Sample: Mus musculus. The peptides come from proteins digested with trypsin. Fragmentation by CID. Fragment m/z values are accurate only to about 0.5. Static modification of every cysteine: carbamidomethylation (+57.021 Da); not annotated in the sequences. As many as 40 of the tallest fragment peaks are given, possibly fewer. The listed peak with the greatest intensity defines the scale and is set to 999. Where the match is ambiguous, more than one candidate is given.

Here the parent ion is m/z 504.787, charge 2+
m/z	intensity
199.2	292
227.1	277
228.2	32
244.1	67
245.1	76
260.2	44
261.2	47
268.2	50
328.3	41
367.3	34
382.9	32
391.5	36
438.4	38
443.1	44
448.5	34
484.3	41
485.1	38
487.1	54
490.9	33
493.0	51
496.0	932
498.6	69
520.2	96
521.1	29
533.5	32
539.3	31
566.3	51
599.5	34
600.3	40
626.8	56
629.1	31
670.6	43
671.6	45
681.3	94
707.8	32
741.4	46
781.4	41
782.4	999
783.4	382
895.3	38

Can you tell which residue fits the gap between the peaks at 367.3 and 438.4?
The peaks are 71.1 apart, matching alanine (A) with residue mass 71.0.

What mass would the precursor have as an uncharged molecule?
1007.559 Da, where the mass equals 2 times (m/z − 1.00728).

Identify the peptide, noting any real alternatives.
LLTDQAVDK(+6.02) (0.99)

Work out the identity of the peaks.
268.2,y2
367.3,y3
438.4,y4
566.3,y5
681.3,y6
782.4,y7
227.1,b2
328.3,b3
443.1,b4
741.4,b7
199.2,a2
496.0,p-H2O^2+
783.4,y7 iso1